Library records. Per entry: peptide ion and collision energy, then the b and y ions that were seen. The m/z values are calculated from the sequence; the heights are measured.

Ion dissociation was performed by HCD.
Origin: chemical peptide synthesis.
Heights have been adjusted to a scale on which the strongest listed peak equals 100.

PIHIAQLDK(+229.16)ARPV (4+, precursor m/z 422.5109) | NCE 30
<118.086, 11> (y1)
<174.605, 3> (b3++)
<215.139, 11> (y2)
<231.147, 5> (b4++)
<266.666, 5> (b5++)
<330.695, 8> (b6++)
<348.203, 73> (b3)
<400.271, 35> (y5++)
<457.785, 76> (y6++)
<461.287, 19> (b4)
<492.966, 8> (y11+++)
<514.327, 100> (y7++)
<532.324, 14> (b5)
<578.356, 62> (y8++)
<613.875, 32> (y9++)
<660.383, 8> (b6)
<670.417, 14> (y10++)

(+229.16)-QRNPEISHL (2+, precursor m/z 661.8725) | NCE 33
<269.161, 35> (y2)
<356.193, 24> (y3)
<358.229, 3> (b1)
<427.738, 17> (b5++)
<469.277, 6> (y4)
<484.280, 9> (b6++)
<514.330, 5> (b2)
<527.796, 23> (b7++)
<596.325, 100> (b8++)
<628.373, 11> (b3)
<695.372, 9> (y6)
<809.415, 3> (y7)
<854.468, 17> (b5)
<967.552, 20> (b6)
<1054.584, 24> (b7)

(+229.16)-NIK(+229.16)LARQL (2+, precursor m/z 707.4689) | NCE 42
<132.102, 2> (y1)
<260.160, 4> (y2)
<344.213, 100> (b1)
<416.262, 14> (y3)
<457.297, 47> (b2)
<464.323, 37> (b4++)
<479.324, 8> (y6++)
<487.299, 28> (y4)
<499.842, 34> (b5++)
<535.866, 8> (y7++)
<577.892, 55> (b6++)
<600.383, 20> (y5)
<641.922, 11> (b7++)
<814.555, 23> (b3)
<927.639, 9> (b4)
<957.641, 28> (y6)
<998.676, 15> (b5)
<1070.725, 10> (y7)

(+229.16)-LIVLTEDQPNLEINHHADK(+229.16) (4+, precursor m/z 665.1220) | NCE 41
<343.254, 38> (b1)
<350.203, 15> (y4++)
<376.276, 51> (y1)
<418.732, 10> (y5++)
<456.338, 71> (b2)
<475.754, 5> (y6++)
<491.303, 20> (y2)
<532.296, 8> (y7++)
<555.407, 100> (b3)
<562.340, 47> (y3)
<596.817, 7> (y8++)
<653.359, 9> (y9++)
<668.491, 49> (b4)
<699.399, 39> (y4)
<710.381, 9> (y10++)
<758.907, 14> (y11++)
<769.539, 14> (b5)
<836.458, 13> (y5)
<898.581, 5> (b6)
<950.501, 8> (y6)
<1013.608, 10> (b7)
<1063.585, 4> (y7)
<1141.667, 1> (b8)
<1192.627, 2> (y8)

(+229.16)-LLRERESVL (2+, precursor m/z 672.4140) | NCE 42
<132.102, 28> (y1)
<231.170, 37> (y2)
<343.254, 100> (b1)
<449.295, 74> (b5++)
<456.338, 62> (b2)
<501.291, 22> (y8++)
<513.817, 42> (b6++)
<557.333, 69> (b7++)
<603.346, 71> (y5)
<606.867, 69> (b8++)
<612.439, 35> (b3)
<732.389, 32> (y6)
<741.482, 38> (b4)
<888.490, 11> (y7)

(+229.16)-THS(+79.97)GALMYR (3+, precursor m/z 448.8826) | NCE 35
<175.119, 100> (y1)
<234.642, 32> (b2++)
<291.657, 6> (y4++)
<318.141, 14> (b3++)
<331.218, 26> (b1)
<338.182, 38> (y2)
<346.652, 27> (b4++)
<382.171, 19> (b5++)
<468.277, 22> (b2)
<469.223, 100> (y3)
<582.307, 90> (y4)
<653.344, 34> (y5)
<710.365, 22> (y6)

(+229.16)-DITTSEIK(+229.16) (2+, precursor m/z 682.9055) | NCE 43
<345.197, 100> (b1)
<376.276, 39> (y1)
<458.281, 24> (b2)
<489.360, 21> (y2)
<559.329, 19> (b3)
<618.402, 7> (y3)
<660.377, 11> (b4)
<705.434, 11> (y4)
<747.409, 11> (b5)
<806.482, 8> (y5)
<876.451, 20> (b6)
<907.530, 8> (y6)
<989.535, 3> (b7)
<1020.614, 5> (y7)

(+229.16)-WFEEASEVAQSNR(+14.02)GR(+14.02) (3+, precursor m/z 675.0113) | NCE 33
<189.135, 42> (y1)
<208.640, 10> (y3++)
<246.156, 20> (y2)
<265.662, 6> (y4++)
<309.178, 10> (y5++)
<373.207, 9> (y6++)
<408.725, 13> (y7++)
<416.250, 70> (b1)
<458.260, 100> (y8++)
<522.781, 9> (y9++)
<563.318, 29> (b2)
<566.297, 13> (y10++)
<601.815, 79> (y11++)
<617.348, 10> (y5)
<666.337, 51> (y12++)
<692.361, 61> (b3)
<730.858, 36> (y13++)
<745.406, 13> (y6)
<816.443, 11> (y7)
<821.403, 62> (b4)
<889.439, 9> (b13++)
<892.440, 39> (b5)
<917.950, 23> (b14++)
<979.472, 27> (b6)
<1108.515, 74> (b7)
<1207.583, 11> (b8)
<1278.620, 11> (b9)

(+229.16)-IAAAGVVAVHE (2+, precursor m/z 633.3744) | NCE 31
<285.119, 100> (y2)
<343.254, 7> (b1)
<384.188, 13> (y3)
<414.291, 5> (b2)
<455.225, 8> (y4)
<485.328, 4> (b3)
<554.293, 3> (y5)
<556.366, 7> (b4)
<559.848, 23> (b10++)
<613.387, 13> (b5)
<712.456, 37> (b6)
<811.524, 21> (b7)
<882.561, 47> (b8)
<923.495, 2> (y10)
<981.629, 43> (b9)

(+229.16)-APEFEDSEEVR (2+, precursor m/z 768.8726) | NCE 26
<175.119, 30> (y1)
<274.187, 25> (y2)
<301.207, 100> (b1)
<398.260, 1> (b2)
<403.230, 13> (y3)
<527.303, 14> (b3)
<532.273, 1> (y4)
<618.773, 14> (y10++)
<619.305, 66> (y5)
<674.371, 6> (b4)
<734.332, 12> (y6)
<803.414, 12> (b5)
<863.374, 3> (y7)
<918.441, 54> (b6)
<1005.473, 5> (b7)
<1010.443, 16> (y8)
<1134.515, 14> (b8)
<1139.485, 3> (y9)
<1236.538, 100> (y10)
<1263.558, 29> (b9)
<1362.626, 15> (b10)